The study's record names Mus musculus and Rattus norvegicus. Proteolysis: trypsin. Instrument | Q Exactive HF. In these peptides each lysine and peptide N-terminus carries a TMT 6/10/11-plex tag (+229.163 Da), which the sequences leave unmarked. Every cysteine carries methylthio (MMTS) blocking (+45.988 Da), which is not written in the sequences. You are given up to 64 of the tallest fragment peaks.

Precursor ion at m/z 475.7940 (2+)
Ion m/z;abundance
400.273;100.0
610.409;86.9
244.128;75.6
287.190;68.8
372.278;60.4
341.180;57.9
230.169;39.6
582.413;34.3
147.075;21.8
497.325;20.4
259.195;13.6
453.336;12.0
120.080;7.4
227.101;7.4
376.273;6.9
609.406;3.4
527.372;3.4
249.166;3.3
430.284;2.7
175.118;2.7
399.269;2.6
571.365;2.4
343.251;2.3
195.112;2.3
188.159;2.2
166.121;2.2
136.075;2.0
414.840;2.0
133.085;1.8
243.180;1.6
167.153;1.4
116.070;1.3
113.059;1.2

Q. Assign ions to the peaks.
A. y(1) 147.075, y(2) 244.128, y(3) 341.180, b(1) 287.190, b(2) 400.273, b(3) 497.325, b(4) 610.409, y(2)-NH3 227.101, a(1) 259.195, a(2) 372.278, a(4) 582.413, PP internal 195.112, whole tag 230.169

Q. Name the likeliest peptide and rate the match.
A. GIPLPPQ
Conf.: 95%
Also possible: GLPLPPQ (5%)
Mass alone cannot separate the I and L versions.